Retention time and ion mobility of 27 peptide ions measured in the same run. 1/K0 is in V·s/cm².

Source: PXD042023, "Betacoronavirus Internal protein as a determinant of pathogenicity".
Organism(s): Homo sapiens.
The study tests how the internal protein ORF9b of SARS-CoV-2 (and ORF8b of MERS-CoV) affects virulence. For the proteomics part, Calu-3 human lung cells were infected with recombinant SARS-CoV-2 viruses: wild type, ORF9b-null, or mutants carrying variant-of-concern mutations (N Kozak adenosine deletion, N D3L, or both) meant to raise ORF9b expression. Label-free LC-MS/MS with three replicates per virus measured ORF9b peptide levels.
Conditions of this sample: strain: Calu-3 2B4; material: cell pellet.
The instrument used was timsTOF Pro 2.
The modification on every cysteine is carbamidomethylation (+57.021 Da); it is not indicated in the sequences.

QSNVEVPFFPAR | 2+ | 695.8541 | 41.1 min | 0.986
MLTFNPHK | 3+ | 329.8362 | 19.0 min | 0.693
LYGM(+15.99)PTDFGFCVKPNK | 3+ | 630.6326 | 36.4 min | 0.888
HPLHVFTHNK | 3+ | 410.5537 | 7.3 min | 0.726
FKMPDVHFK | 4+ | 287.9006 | 29.4 min | 0.688
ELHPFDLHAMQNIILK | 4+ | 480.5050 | 45.3 min | 0.808
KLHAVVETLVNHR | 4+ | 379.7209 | 18.9 min | 0.748
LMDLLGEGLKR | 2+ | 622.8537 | 36.7 min | 0.990
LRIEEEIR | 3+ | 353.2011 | 21.7 min | 0.724
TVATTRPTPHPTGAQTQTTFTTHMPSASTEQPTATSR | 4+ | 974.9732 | 25.0 min | 1.058
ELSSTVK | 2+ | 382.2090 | 17.8 min | 0.786
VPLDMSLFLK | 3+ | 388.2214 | 39.0 min | 0.738
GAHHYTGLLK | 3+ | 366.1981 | 10.3 min | 0.742
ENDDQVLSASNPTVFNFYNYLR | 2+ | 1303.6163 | 52.5 min | 1.347
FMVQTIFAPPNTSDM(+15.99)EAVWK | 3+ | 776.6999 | 48.8 min | 0.931
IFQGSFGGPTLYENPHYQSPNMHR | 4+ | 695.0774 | 35.1 min | 0.930
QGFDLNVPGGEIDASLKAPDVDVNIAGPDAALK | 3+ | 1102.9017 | 49.4 min | 1.126
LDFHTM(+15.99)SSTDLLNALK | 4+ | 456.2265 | 44.3 min | 0.747
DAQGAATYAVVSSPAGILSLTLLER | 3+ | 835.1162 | 56.2 min | 1.116
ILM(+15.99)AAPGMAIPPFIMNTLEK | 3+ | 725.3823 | 53.5 min | 0.909
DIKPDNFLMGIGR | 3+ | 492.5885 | 42.4 min | 0.804
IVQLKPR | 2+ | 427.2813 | 12.2 min | 0.820
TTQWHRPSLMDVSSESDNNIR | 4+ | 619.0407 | 30.0 min | 0.947
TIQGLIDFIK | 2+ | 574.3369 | 47.0 min | 0.906
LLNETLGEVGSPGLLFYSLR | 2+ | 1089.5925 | 53.0 min | 1.239
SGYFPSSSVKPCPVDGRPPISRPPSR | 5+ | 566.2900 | 28.2 min | 0.921
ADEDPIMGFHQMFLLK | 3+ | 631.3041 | 48.2 min | 0.863